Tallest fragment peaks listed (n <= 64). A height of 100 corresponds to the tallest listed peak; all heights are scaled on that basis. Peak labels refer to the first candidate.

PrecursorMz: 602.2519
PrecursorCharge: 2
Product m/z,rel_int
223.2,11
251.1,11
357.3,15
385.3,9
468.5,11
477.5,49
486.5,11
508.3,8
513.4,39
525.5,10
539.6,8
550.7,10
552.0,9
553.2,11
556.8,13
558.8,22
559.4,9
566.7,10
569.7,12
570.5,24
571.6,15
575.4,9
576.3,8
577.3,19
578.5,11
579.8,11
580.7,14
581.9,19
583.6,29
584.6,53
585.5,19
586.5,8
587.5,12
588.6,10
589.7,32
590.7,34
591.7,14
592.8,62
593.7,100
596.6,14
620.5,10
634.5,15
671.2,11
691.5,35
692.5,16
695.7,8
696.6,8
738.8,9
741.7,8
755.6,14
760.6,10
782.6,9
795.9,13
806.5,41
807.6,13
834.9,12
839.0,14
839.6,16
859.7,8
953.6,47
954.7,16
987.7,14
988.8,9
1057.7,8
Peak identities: 223.2 a2, 251.1 b2, 477.5 y8++, 513.4 b4, 570.5 b5, 593.7 precursor-H2O++, 634.5 y5, 691.5 y6, 692.5 y6 M+1, 782.6 b7, 806.5 y7, 807.6 y7 M+1, 953.6 y8, 954.7 y8 M+1
Top candidate: SYFDGPDQM(+15.99)K
Est. probability: 0.99
Mass error: -1.8 ppm
Explained intensity: 37%
Backbone bonds with an ion: 5 of 9
Observed mass: 1202.489 Da
Residues the ladder does not order: S1-Y2, P6-D7, Q8-K10

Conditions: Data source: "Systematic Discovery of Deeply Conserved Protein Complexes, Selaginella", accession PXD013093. The sample comes from Selaginella moellendorffii. Conditions of this sample: run type: fraction series; material: green tissue; extract: native protein extract, size exclusion chromatography; fraction: SEC fraction 20. Peptides were generated by digestion with trypsin. What were the spectra measured on? Orbitrap Fusion Lumos. The fragment scans are low resolution (about ±0.5 m/z).